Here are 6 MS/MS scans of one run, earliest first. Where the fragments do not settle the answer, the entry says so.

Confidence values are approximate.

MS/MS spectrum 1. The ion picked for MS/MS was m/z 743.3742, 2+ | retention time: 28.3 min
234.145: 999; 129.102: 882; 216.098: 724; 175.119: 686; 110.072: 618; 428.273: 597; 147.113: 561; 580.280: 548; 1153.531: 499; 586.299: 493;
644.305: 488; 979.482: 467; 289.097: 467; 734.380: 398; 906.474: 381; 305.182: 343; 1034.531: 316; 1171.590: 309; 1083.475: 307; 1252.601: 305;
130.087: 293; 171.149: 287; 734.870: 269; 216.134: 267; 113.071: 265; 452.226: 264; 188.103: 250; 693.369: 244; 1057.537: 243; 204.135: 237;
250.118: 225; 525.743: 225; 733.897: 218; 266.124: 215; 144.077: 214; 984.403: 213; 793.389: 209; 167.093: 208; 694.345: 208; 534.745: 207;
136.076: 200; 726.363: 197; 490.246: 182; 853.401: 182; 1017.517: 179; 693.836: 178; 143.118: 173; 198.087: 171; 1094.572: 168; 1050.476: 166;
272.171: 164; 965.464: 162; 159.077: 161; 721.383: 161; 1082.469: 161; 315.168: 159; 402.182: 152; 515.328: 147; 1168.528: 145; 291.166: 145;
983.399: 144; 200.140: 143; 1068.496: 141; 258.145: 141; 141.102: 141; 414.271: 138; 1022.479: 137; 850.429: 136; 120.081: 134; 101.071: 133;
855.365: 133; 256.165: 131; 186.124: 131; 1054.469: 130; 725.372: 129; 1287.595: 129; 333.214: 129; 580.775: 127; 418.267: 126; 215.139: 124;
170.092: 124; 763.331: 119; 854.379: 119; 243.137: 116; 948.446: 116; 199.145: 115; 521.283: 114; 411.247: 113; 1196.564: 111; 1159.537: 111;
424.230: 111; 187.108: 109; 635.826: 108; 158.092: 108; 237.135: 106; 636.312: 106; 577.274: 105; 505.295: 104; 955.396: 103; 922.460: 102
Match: [Carbamidomethyl]-SAVHQLC[Carbamidomethyl]QSLASK (0.65); alternatively other (0.35)
Fragment ions:
mz,ion
101.071,immonium Q
110.072,immonium H
129.102,y1-H2O
130.087,y1-NH3
147.113,y1
159.077,AS internal
188.103,a2
198.087,b2-H2O
216.098,b2
216.134,y2-H2O
234.145,y2
237.135,VH internal
266.124,HQ internal
289.097,C[Carbamidomethyl]Q internal
305.182,y3
315.168,b3
402.182,QLC[Carbamidomethyl] internal
418.267,y4
424.230,a4
452.226,b4
505.295,y5
525.743,b9-H2O++
534.745,b9++
580.280,b5
586.299,y10++
635.826,y11++
693.369,b6
734.380,prec-H2O++
734.870,prec-NH3++
793.389,y7
853.401,b7
906.474,y8
1034.531,y9
1050.476,b9-H2O
1068.496,b9
1171.590,y10
1252.601,b11

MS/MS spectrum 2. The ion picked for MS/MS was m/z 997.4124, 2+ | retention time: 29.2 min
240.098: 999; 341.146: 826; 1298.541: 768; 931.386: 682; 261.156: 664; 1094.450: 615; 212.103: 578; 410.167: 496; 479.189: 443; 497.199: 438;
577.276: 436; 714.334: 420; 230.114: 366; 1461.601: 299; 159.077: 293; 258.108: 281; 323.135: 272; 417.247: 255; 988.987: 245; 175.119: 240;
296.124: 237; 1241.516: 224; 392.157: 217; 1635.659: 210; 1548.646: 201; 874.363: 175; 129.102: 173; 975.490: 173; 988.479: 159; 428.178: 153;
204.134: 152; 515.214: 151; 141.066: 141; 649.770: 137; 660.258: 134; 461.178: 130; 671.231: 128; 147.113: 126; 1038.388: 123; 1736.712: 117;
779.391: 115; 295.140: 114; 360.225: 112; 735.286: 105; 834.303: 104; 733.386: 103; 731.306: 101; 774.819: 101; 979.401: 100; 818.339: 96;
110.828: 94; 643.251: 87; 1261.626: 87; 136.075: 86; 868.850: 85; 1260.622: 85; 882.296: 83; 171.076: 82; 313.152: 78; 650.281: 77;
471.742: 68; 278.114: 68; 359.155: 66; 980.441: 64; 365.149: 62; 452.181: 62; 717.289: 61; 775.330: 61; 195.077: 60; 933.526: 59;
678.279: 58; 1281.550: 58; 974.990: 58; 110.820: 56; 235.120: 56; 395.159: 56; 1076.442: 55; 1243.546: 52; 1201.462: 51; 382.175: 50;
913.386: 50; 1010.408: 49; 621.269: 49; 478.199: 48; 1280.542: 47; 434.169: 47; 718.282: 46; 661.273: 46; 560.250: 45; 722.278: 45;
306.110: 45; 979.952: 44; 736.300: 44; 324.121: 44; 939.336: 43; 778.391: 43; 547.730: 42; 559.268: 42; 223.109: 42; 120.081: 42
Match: E[Carbamidomethyl]ATSSYGFYGC[Carbamidomethyl]HC[Carbamidomethyl]GVGGK (0.50); alternatively [Carbamidomethyl]-EATSSYGFYGC[Carbamidomethyl]HC[Carbamidomethyl]GVGGK (0.20); alternatively other (0.30)
The fragments leave the site open.
Fragment ions (first sequence):
mz,ion
120.081,immonium F
129.102,y1-H2O
136.075,immonium Y
147.113,y1
159.077,a1
204.134,y2
230.114,a2
240.098,b2-H2O
258.108,b2
261.156,y3
341.146,b3-H2O
359.155,b3
360.225,y4
395.159,SSYG internal
417.247,y5
428.178,b4-H2O
515.214,b5-H2O
547.730,y10++
560.250,y6-NH3
577.276,y6
621.269,y11++
649.770,y12++
678.279,b6-H2O
714.334,y7
731.306,y13++
735.286,b7-H2O
774.819,y14++
818.339,y15++
874.363,y8
931.386,y9
1094.450,y10
1241.516,y11
1298.541,y12
1461.601,y13
1548.646,y14
1635.659,y15
1736.712,y16

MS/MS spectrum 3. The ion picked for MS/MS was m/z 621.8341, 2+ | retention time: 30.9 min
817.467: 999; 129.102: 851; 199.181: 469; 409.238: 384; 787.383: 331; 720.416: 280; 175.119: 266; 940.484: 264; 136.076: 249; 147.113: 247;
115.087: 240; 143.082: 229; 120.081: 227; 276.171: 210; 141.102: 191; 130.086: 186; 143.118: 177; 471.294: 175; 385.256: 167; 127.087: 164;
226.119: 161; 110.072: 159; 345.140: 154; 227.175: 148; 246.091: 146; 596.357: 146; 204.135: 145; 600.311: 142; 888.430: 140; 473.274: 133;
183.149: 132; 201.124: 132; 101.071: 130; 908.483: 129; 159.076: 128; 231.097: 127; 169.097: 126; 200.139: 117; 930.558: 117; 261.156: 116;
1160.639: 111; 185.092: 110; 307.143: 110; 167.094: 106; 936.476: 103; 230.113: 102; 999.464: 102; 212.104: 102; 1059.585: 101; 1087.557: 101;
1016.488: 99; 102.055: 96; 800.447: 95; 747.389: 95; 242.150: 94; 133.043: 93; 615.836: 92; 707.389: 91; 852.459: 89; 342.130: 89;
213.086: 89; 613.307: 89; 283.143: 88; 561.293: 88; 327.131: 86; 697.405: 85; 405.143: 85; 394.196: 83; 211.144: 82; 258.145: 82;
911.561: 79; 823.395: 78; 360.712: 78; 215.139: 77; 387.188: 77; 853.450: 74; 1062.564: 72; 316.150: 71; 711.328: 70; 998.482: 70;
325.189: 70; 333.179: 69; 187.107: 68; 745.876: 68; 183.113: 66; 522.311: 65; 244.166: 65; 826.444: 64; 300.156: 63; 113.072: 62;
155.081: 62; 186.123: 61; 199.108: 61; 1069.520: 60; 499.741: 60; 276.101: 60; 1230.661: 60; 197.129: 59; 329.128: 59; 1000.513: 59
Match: LIQTPEDLE[Carbamidomethyl]K (0.40); alternatively LIQTPED[Carbamidomethyl]LEK (0.25); alternatively other (0.35)
The fragments leave the site open.
Fragment ions (first sequence):
mz,ion
101.071,immonium Q
102.055,immonium E
129.102,y1-H2O
130.086,y1-NH3
147.113,y1
199.181,a2
227.175,b2
316.150,y2-NH3
333.179,y2
394.196,y6++
499.741,y8-H2O++
561.293,y4
787.383,y6
888.430,y7
998.482,y8-H2O
999.464,y8-NH3
1016.488,y8

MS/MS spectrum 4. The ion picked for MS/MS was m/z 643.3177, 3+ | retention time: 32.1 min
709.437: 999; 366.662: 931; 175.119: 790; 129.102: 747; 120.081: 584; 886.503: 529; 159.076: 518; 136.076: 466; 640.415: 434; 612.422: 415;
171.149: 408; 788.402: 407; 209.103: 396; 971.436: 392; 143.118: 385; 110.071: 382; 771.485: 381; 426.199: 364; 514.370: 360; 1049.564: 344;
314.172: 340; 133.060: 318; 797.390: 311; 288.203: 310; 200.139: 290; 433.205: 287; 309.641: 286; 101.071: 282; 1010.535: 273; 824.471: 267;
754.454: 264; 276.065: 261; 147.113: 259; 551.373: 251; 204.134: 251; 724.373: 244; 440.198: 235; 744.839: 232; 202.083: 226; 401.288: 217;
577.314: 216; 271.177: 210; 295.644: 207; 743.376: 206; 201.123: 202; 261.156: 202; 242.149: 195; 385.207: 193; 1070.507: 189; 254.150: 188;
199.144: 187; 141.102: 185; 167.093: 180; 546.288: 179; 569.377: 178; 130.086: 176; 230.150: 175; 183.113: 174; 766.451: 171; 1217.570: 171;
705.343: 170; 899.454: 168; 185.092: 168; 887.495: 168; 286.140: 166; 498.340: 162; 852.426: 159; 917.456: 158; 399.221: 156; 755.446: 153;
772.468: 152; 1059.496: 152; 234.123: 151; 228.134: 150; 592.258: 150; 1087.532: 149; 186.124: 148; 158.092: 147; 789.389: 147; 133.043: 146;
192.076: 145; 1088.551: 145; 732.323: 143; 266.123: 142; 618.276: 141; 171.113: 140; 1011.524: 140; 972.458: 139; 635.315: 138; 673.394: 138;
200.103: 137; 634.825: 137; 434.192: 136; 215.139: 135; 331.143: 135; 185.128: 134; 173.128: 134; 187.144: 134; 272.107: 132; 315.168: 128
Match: AHNTH[Carbamidomethyl]NFYDQELILR (0.30); alternatively [Carbamidomethyl]-AHNTHNFYDQELILR (0.15); alternatively AH[Carbamidomethyl]NTHNFYDQELILR (0.10); alternatively other (0.45)
The fragments leave the site open.
Fragment ions (first sequence):
mz,ion
101.071,immonium Q
110.071,immonium H
120.081,immonium F
136.076,immonium Y
158.092,y1-NH3
175.119,y1
209.103,b2
271.177,y2-NH3
288.203,y2
309.641,b5++
366.662,b6++
401.288,y3
440.198,b7++
514.370,y4
618.276,b5
732.323,b6
754.454,y6-NH3
886.503,y7
1049.564,y8

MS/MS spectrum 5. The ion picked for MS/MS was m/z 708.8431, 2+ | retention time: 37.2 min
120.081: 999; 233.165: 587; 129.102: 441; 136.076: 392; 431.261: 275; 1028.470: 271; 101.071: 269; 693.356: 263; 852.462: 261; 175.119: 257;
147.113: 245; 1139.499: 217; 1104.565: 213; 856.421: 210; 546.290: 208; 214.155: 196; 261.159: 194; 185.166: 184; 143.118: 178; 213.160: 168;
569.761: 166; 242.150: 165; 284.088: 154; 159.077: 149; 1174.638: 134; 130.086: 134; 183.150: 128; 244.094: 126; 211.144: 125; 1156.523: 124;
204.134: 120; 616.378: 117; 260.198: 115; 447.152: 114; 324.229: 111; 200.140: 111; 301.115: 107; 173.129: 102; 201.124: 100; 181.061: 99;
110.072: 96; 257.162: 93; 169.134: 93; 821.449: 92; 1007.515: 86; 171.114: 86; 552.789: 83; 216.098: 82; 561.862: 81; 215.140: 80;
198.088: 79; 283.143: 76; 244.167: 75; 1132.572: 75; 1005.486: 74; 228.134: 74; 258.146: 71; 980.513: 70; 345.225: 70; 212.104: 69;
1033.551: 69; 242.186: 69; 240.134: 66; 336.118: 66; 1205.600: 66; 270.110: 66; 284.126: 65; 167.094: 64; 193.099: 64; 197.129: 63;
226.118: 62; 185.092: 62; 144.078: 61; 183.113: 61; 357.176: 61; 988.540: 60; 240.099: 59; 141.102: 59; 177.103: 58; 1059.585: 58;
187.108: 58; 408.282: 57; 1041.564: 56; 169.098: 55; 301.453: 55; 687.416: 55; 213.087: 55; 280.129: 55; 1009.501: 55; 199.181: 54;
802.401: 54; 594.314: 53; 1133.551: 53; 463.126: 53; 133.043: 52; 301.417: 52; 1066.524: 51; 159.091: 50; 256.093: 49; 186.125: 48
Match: FLQD[Carbamidomethyl]YFDGNLK (0.90)
Fragment ions:
mz,ion
101.071,immonium Q
120.081,immonium F
129.102,y1-H2O
130.086,y1-NH3
136.076,immonium Y
147.113,y1
233.165,a2
242.186,y2-H2O
260.198,y2
261.159,b2
431.261,y4
546.290,y5
569.761,y9-H2O++
693.356,y6
856.421,y7
1028.470,y8
1156.523,y9

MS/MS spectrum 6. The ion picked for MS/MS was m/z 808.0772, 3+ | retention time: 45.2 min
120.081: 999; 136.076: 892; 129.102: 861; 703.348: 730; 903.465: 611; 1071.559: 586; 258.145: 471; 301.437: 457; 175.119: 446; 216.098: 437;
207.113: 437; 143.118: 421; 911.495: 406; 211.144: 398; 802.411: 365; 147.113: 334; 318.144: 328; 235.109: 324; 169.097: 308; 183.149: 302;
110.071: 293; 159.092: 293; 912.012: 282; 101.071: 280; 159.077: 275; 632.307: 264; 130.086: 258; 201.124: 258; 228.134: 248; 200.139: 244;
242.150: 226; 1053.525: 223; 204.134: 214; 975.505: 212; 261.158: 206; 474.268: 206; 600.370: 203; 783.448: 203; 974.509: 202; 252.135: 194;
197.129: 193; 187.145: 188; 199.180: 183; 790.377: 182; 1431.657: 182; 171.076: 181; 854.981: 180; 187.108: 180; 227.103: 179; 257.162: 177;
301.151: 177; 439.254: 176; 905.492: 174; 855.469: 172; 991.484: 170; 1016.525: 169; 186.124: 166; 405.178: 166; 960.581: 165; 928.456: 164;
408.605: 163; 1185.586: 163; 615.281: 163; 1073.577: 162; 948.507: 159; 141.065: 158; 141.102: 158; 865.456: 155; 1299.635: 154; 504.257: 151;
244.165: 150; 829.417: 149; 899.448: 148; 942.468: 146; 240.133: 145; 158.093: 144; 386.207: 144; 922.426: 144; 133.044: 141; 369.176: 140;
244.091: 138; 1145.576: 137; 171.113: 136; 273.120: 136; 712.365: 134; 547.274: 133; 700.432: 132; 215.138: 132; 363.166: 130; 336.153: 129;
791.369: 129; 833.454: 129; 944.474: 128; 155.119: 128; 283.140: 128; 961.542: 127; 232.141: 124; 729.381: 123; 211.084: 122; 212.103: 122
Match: AYTSPLIDLFNNPATVAQNSQR picked at isotope +2 (0.90); alternatively AYTSPLIDLFN[Deamidated]NPATVAQNSQR picked at isotope +1 (0.05)
A deamidated peptide is hard to tell from a heavier isotope of the unmodified one.
Fragment ions (first sequence):
mz,ion
101.071,immonium Q
120.081,immonium F
136.076,immonium Y
158.093,y1-NH3
175.119,y1
207.113,a2
235.109,b2
283.140,NPA internal
318.144,b3-H2O
336.153,b3
405.178,b4-H2O
439.254,PLID internal
504.257,y4
615.281,y5-NH3
632.307,y5
703.348,y6
729.381,y20+++
802.411,y7
903.465,y8
942.468,y17-NH3++
974.509,b9
975.505,b9 isotope
1053.525,y10-H2O
1071.559,y10
1185.586,y11
1299.635,y12

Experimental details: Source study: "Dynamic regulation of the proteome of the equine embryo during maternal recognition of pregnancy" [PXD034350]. Sample origin: Equus caballus. Embryo samples concentrated on 10K Amicon filters, short SDS-PAGE, in-gel reduction, alkylation, LysC and trypsin digestion; nano-LC on a 50 cm C18 EasySpray column coupled to a Q Exactive HF-X, data-dependent acquisition, MaxQuant analysis. Conditions of this sample: material: embryo (conceptus). The digesting enzyme was trypsin. Fragmented using HCD.